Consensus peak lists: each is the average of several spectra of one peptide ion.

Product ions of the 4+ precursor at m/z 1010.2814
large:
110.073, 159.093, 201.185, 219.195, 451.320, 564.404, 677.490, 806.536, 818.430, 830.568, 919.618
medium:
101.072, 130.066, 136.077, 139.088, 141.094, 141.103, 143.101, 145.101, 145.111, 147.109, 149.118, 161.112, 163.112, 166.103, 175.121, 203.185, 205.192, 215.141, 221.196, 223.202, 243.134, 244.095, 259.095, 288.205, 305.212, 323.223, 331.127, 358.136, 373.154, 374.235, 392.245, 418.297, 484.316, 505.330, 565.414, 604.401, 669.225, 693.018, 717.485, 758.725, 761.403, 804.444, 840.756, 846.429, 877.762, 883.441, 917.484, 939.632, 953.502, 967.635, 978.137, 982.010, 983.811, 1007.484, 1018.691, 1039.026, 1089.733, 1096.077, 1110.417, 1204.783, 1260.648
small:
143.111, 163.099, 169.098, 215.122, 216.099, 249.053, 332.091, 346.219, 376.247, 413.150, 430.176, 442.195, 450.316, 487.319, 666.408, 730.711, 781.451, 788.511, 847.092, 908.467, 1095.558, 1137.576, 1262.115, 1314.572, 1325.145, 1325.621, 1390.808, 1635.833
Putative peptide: [iTRAQ8plex]-SIVLLHPC[Carbamidomethyl]C[Carbamidomethyl]HNPTGADLTNDQWDAVIEILK[iTRAQ8plex] (confident, 99%)
Modified residues: an iTRAQ 8-plex tag on the N-terminus, carbamidomethylation on C8, carbamidomethylation on C9 and an iTRAQ 8-plex tag on K30
Matched intensity: 62%
Cleavages seen: 20 of 29
Source protein: Aromatic-amino-acid aminotransferase (tyrB, P04693)
Protein positions: 174-203
Organism: Escherichia coli
Interpreted peaks: {"101.072": "imm. Q", "110.073": "imm. H", "159.093": "imm. W", "215.141": "internal LT", "216.099": "internal TN", "243.134": "internal IE", "244.095": "internal DQ", "305.212": "intact tag", "331.127": "internal TND", "358.136": "internal NDQ", "373.154": "internal WDA", "392.245": "b1+", "430.176": "internal DQW", "442.195": "internal PTGAD", "451.320": "y1+", "484.316": "b6++", "487.319": "b2-H2O+", "505.330": "b2+", "564.404": "y2+", "565.414": "y2+ isotope", "604.401": "b3+", "669.225": "internal PC[Carbamidomethyl]C[Carbamidomethyl]HN", "677.490": "y3+", "693.018": "b16+++", "717.485": "b4+", "730.711": "b17+++", "761.403": "b10++", "788.511": "y4-H2O+", "806.536": "y4+", "818.430": "b11++", "830.568": "b5+", "840.756": "b20+++", "883.441": "b21+++", "908.467": "b13-H2O++", "917.484": "b13++", "919.618": "y5+", "939.632": "a6+", "967.635": "b6+", "983.811": "b23+++", "1007.484": "b24+++", "1018.691": "y6+", "1039.026": "b16++", "1089.733": "y7+", "1095.558": "b17++", "1096.077": "b17++ isotope", "1137.576": "b18-NH3++", "1260.648": "b20++", "1390.808": "y9+", "1635.833": "b11+"}

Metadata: Organism: Escherichia coli. Fragmentation | HCD.